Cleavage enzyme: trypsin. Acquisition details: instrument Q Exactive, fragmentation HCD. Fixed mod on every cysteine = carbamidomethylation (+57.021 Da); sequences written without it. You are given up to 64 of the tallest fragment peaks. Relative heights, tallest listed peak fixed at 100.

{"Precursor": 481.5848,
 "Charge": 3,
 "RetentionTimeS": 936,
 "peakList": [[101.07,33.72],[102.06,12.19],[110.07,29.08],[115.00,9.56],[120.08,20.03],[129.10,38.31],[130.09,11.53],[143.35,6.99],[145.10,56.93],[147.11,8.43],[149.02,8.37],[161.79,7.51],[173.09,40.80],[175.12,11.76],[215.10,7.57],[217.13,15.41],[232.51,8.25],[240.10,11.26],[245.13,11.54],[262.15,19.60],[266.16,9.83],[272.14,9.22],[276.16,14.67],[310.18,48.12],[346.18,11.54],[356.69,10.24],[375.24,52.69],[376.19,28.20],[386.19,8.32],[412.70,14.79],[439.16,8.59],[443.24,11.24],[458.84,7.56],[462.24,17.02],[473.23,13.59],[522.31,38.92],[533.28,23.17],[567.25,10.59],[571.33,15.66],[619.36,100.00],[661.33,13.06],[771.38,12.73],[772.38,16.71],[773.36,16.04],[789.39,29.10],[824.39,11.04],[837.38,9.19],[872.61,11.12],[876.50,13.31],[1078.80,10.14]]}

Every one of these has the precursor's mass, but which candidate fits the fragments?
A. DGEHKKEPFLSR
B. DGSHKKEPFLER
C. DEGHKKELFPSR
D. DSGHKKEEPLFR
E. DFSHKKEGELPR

Choose A, DGEHKKEPFLSR. Matched b and y fragment ions: 12 for A, 1 for B, 10 for C, 1 for D and 2 for E.

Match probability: 0.99
Matched peaks: [(175.12, "y1+"), (262.15, "y2+"), (375.24, "y3+"), (522.31, "y4+"), (619.36, "y5+"), (310.18, "y5++"), (876.50, "y7+"), (571.33, "y9++"), (443.24, "y11+++"), (439.16, "b4+"), (567.25, "b5+"), (824.39, "b7+"), (412.70, "b7++"), (245.13, "y2-NH3+"), (266.16, "internal-HK"), (102.06, "imm E"), (110.07, "imm H"), (120.08, "imm F")]